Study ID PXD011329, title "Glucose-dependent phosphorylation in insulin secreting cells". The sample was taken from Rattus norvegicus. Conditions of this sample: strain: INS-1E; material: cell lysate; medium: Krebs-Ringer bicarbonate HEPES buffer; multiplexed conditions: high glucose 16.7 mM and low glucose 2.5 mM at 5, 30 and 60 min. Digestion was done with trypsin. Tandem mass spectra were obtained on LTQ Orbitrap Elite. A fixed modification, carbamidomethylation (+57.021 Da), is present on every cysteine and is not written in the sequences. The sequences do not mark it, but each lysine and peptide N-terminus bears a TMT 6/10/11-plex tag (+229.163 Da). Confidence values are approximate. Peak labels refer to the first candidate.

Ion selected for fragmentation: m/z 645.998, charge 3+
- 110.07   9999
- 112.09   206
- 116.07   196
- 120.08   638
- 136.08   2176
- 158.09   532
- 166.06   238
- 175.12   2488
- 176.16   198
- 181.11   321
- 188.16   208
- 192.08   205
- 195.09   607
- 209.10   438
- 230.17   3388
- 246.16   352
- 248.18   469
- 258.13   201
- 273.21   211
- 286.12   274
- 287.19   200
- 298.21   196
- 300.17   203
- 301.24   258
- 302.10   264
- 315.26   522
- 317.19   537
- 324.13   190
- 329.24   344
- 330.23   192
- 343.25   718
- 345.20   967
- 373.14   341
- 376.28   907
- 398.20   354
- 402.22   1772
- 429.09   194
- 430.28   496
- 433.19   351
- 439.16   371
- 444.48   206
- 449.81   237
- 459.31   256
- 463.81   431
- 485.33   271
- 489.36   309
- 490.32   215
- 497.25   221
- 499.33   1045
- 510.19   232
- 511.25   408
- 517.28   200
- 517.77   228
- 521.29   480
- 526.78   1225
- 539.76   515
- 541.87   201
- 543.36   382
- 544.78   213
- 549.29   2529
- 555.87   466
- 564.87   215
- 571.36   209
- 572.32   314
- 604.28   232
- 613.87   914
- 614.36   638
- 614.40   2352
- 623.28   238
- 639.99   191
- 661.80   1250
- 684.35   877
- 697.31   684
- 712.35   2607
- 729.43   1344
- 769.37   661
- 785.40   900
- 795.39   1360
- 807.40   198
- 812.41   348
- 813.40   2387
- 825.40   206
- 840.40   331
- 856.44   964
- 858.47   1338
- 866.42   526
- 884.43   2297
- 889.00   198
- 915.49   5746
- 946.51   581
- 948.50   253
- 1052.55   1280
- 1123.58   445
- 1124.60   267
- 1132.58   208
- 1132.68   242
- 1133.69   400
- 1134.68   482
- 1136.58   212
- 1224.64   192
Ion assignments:
| m/z | ion |
|---|---|
| 175.12 | y1 +R |
| 246.16 | y2 +A |
| 317.19 | y3 +A |
| 430.28 | y4 +L |
| 543.36 | y5 +L |
| 614.40 | y6 +A |
| 729.43 | y7 +D |
| 858.47 | y8 +E |
| 915.49 | y9 +G |
| 1052.55 | y10 +H |
| 526.78 | y10++ |
| 1123.58 | y11 +A |
| 1224.64 | y12 +T |
| 825.40 | y15++ +DFY |
| 287.19 | b1 +G |
| 402.22 | b2 +D |
| 549.29 | b3 +F |
| 712.35 | b4 +Y |
| 813.40 | b5 +T |
| 884.43 | b6 +A |
| 511.25 | b7++ +H |
| 539.76 | b8++ +G |
| 604.28 | b9++ +E |
| 661.80 | b10++ +D |
| 697.31 | b11++ +A |
| 158.09 | y1-NH3 |
| 300.17 | y3-NH3 |
| 517.77 | y10-H2O++ |
| 795.39 | b5-H2O |
| 866.42 | b6-H2O |
| 521.29 | a3 |
| 684.35 | a4 |
| 785.40 | a5 |
| 856.44 | a6 |
| 639.99 | prec-H2O+++ |
| 181.11 | int AH-CO |
| 195.09 | int HG |
| 209.10 | int AH |
| 298.21 | int ALL |
| 302.10 | int GED |
| 324.13 | int HGE |
| 373.14 | int GEDA |
| 439.16 | int HGED |
| 110.07 | imm H |
| 112.09 | imm R-NH3 |
| 120.08 | imm F |
| 136.08 | imm Y |
| 230.17 | cleaved tag |
Proposed sequence: GDFYTAHGEDALLAAR
Probability correct: 99%
PTMs: only the fixed ones; Explained intensity: 76%; Cleavages seen: 15 of 15; Taxon: Rattus norvegicus; Stretches of unproven order: none